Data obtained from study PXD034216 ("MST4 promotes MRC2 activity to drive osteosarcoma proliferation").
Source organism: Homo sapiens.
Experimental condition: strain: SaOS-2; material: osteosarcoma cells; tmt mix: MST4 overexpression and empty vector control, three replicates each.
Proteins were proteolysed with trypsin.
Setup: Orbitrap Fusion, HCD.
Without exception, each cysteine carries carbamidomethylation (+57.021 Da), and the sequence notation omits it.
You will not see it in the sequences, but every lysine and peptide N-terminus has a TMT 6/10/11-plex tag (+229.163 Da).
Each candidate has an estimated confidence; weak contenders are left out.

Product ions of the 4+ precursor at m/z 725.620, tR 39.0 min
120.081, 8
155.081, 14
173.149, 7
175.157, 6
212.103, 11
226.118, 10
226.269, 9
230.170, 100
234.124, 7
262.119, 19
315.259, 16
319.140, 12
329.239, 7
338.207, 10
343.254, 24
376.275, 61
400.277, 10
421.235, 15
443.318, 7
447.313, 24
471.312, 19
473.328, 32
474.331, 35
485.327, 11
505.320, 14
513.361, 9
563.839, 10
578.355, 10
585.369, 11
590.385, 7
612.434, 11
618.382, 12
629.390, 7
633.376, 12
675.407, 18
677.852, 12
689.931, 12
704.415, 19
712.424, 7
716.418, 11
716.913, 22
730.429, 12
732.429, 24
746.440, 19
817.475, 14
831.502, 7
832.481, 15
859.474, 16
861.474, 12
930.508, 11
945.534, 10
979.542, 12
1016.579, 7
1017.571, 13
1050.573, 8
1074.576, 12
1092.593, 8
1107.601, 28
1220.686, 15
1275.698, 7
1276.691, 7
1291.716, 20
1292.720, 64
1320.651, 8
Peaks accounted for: 376.275 is y1, 447.313 is y2, 578.355 is y3, 675.407 is y4, 338.207 is y4++, 732.429 is y5, 861.474 is y6, 677.852 is y13++, 485.327 is b3, 730.429 is b6, 859.474 is b7, 930.508 is b8, 1320.651 is b12, 712.424 is b6-H2O, 212.103 is int. PGG, 226.118 is int. PGA, 230.170 is tag ion
Proposed peptide: ALASGTEASSTDPGAPGGPGGAEGPMAK
Assignment confidence: probable
PTMs: only the fixed ones; Elemental formula: C116[13C]8H201N31[15N]2O44S; Theoretical neutral mass: 2898.4435 Da; Share of listed intensity explained: 35%; Cleavages seen: 12 of 27; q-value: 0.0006; Source protein: Ubiquitin-conjugating enzyme E2 S (UBE2S, Q16763); Residues: 170-197; Organism: Homo sapiens; Order taken from the database: A1-A3, S4-T6, S9-D12, P13-A15, P16-A22